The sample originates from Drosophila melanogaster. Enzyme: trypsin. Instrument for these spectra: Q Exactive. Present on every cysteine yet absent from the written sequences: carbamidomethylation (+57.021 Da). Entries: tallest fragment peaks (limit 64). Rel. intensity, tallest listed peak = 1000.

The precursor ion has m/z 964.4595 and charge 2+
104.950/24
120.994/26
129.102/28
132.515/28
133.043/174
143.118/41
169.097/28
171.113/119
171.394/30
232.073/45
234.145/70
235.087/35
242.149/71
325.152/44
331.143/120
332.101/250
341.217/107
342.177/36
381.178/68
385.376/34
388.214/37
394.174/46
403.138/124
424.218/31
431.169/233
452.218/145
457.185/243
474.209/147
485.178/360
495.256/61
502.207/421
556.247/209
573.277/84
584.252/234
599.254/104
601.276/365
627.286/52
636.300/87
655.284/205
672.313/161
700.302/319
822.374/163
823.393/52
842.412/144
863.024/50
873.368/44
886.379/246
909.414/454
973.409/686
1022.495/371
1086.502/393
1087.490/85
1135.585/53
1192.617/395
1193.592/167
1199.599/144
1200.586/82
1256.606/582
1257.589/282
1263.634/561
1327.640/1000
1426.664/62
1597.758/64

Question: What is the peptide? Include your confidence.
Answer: VACGNVAGLLSWTM[Oxidation]AM[Oxidation]SK (confident, 99%)

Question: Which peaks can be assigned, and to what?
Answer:
1327.640,y12
973.409,y8
1256.606,y11
1263.634,y12-CH4SO
909.414,y8-CH4SO
502.207,b5
1086.502,y9
1022.495,y9-CH4SO
601.276,b6
485.178,b5-NH3
700.302,y6
332.101,internal CGN
886.379,y7
584.252,b6-NH3
431.169,internal CGNV
655.284,b7-NH3
133.043,immonium C(cam)
672.313,b7
474.209,a5
452.218,y4
842.412,b9
1199.599,y10
403.138,internal ACGN
331.143,b3
171.113,b2
341.217,internal VAGL
599.254,y5
636.300,y6-CH4SO
573.277,a6
242.149,internal AGL
234.145,y2
381.178,y3
1597.758,y15
1135.585,y10-CH4SO
232.073,internal AC
143.118,a2
342.177,internal GNVA
129.102,y1-H2O